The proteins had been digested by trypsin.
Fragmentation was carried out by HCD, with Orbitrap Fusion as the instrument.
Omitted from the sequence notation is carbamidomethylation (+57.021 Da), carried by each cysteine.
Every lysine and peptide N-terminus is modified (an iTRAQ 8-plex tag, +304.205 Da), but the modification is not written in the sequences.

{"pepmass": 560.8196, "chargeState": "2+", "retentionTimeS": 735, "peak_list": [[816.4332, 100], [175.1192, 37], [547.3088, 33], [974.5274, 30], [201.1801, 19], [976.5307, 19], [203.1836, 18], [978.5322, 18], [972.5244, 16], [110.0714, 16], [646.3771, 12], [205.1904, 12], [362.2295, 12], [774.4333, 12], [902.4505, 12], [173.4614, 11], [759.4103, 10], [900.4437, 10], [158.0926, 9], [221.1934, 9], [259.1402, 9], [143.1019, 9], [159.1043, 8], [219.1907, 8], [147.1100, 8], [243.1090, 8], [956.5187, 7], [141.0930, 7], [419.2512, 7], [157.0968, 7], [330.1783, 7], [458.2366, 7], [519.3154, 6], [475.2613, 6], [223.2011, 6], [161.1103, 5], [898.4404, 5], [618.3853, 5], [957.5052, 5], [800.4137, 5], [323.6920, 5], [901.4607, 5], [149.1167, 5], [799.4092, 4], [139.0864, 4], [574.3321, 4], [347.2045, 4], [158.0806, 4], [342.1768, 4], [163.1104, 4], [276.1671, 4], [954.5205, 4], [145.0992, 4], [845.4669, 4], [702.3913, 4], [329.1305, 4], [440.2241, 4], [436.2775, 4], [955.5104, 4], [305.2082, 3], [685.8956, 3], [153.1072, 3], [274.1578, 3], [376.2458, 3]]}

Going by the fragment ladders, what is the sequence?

A neutral mass of 1119.625 Da follows from the precursor at m/z 560.8196 with charge 2+.

We read the y series from the C-terminus, starting from water plus a proton (19.018):
y1 175.1192: +156.1014 = R
y2 276.1671: +101.0479 = T
y3 347.2045: +71.0374 = A
y4 475.2613: +128.0568 = Q
y5 574.3321: +99.0708 = V
y6 702.3913: +128.0592 = Q
y7 759.4103: +57.0190 = G
Mass difference, last y ion to MH+: 361.22 = G with the terminal +304.21

b ladder as read from the N-terminus, with a proton (1.007) as the base:
b1 362.2295: +361.2222 = G with the terminal +304.21
b2 419.2512: +57.0217 = G
b3 547.3088: +128.0576 = Q
b4 646.3771: +99.0683 = V
b5 774.4333: +128.0562 = Q
b6 845.4669: +71.0336 = A
Difference between MH+ less water and the last b ion: 257.15 = a gap that may be R + T (this step gives no order)

The peptide assignment is GGQVQATR, for which the calculated mass is 1119.630 Da.

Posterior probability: 99%
Ion assignments: [(175.12, "y1"), (547.31, "b3"), (646.38, "b4"), (362.23, "b1"), (774.43, "b5"), (759.41, "y7"), (158.09, "y1-NH3"), (259.14, "y2-NH3"), (419.25, "b2"), (330.18, "y3-NH3"), (458.24, "y4-NH3"), (519.32, "a3"), (475.26, "y4"), (618.39, "a4"), (574.33, "y5"), (347.20, "y3"), (276.17, "y2"), (845.47, "b6"), (702.39, "y6")]